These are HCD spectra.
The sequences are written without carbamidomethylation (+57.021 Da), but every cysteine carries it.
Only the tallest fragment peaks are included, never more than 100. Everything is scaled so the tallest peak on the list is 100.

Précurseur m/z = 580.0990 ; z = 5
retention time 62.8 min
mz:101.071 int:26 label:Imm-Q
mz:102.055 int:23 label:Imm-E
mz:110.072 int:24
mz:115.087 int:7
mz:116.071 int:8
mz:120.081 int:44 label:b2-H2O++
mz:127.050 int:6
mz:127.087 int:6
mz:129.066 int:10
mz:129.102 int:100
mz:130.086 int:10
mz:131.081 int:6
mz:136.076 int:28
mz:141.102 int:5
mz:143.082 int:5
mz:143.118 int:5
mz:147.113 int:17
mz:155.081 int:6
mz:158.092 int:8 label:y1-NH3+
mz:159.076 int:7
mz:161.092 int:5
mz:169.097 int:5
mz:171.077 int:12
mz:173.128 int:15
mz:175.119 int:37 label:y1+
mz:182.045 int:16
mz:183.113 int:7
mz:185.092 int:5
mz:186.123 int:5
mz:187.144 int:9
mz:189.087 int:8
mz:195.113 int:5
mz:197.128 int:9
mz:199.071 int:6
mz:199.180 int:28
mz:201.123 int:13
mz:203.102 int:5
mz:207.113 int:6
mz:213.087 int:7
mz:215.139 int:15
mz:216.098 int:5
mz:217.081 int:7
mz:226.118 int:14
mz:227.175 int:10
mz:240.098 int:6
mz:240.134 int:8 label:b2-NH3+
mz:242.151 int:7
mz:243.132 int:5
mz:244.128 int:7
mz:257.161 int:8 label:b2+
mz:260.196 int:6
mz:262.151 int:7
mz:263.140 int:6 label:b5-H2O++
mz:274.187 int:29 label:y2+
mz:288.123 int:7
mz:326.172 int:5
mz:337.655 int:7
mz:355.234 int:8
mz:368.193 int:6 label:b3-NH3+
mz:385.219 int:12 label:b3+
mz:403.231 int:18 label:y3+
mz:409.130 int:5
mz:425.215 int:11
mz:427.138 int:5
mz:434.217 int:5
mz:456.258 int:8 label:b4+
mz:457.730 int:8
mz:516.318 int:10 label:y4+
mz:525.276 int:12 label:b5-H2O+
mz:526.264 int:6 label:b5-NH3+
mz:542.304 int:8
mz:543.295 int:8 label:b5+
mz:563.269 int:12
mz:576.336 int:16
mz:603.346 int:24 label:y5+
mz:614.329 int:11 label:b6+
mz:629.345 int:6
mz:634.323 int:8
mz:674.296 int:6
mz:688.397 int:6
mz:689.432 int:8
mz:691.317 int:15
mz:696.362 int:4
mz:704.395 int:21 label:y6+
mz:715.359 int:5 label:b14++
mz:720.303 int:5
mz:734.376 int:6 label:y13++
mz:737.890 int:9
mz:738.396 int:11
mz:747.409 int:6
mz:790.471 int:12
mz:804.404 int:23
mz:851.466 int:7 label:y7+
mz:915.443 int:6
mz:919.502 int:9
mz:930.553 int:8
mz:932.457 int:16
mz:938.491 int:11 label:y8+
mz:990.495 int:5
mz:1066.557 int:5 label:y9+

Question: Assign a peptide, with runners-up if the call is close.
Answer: KQQASASTDGVDKLSGKEQSFTSLEVR
Match probability: 0.99

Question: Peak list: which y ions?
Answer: y1, y2, y3, y4, y5, y6, y7, y8, y9 and y13.

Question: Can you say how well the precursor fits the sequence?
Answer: Theoretical m/z = 580.0988, thus error = +0.4 ppm.

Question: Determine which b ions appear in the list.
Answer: b2, b3, b4, b5, b6 and b14.

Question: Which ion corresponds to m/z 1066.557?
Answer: m/z 1066.557, ion y9+, the last 9 residues (QSFTSLEVR), charge 1+.